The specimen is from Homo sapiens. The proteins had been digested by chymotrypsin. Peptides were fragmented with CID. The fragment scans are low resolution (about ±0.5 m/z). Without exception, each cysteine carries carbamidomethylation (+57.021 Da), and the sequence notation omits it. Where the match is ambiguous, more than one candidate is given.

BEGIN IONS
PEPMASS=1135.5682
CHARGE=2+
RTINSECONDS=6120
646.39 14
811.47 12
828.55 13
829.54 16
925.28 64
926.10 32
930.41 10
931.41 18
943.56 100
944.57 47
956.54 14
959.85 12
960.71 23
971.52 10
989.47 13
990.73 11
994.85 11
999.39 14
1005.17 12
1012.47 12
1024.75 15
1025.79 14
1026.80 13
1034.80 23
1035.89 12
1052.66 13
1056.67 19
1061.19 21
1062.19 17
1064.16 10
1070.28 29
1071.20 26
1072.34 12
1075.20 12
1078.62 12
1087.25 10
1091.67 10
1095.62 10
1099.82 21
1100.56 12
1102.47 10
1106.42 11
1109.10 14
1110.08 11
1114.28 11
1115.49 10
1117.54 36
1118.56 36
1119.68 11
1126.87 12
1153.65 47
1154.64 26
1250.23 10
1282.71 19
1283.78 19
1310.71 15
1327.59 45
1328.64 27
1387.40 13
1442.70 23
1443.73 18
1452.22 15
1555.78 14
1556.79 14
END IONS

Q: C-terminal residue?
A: L/I (leucine or isoleucine).

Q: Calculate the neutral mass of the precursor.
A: Multiplying (m/z − 1.00728) by 2 gives a neutral mass of 2269.122 Da.

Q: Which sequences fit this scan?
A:
  CLQQGQLCEPLPSLAESRAL | near certain

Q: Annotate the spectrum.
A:
- y(6), 646.39
- b(7)-17, 811.47
- b(7) or y(8)-18, 828.55
- y(9), 943.56
- y(9) isotope, 944.57
- y(10), 1056.67
- b(9), 1117.54
- p-18^2+, 1126.87
- y(11), 1153.65
- y(11) isotope, 1154.64
- y(12), 1282.71
- y(12) isotope, 1283.78
- b(11), 1327.59
- b(11) isotope, 1328.64
- y(13), 1442.70
- y(13) isotope, 1443.73
- y(14), 1555.78
- y(14) isotope, 1556.79